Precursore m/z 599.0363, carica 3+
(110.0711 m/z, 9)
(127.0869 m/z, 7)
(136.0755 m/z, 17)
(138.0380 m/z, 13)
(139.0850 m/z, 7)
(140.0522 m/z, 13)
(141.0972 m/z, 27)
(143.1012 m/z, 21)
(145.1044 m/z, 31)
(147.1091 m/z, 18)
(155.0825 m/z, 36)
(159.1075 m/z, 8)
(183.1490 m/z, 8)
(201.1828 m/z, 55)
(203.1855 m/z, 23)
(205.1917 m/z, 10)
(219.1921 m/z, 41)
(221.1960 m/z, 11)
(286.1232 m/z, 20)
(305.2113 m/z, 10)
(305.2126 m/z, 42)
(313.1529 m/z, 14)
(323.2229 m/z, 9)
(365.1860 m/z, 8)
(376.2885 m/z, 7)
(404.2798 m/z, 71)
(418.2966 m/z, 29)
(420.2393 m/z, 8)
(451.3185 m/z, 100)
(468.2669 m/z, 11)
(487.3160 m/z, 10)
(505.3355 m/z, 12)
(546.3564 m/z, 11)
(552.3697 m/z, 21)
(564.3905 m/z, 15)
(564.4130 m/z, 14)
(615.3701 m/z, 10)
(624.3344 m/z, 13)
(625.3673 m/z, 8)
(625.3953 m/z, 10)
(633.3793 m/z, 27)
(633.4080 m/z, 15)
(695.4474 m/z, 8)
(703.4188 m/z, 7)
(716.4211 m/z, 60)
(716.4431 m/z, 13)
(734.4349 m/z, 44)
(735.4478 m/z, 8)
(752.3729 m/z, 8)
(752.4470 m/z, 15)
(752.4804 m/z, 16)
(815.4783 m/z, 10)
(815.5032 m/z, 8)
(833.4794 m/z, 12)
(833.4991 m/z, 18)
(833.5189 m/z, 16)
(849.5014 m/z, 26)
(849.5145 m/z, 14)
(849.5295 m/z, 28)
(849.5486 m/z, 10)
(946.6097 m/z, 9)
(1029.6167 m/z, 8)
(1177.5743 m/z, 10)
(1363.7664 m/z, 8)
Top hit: (itraq8)-VTQTVIPGMLK(itraq8) - secure, 99%
Molecular formula: C67[13C]14H143N19[15N]2O21S; Calculated mass: 1794.0899 Da; Intensity explained: 39%; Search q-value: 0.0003; Precursor neutral mass: 1794.087 Da; Order taken from the database: P7-G8
Fragment annotation: 286.12 is int(PGM), 305.21 is cleaved tag, 376.29 is a1, 404.28 is b1, 451.32 is y1, 487.32 is b2-H2O, 505.34 is b2, 564.41 is y2, 615.37 is b3-H2O, 633.38 is b3, 695.45 is y3, 716.42 is b4-H2O, 734.43 is b4, 735.45 is y4-NH3, 815.50 is b5-H2O, 833.50 is b5, 849.51 is y5

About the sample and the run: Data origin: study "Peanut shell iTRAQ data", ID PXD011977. Origin (species): Arachis hypogaea. Protein cleavage by trypsin. The peptides were measured on TripleTOF 5600.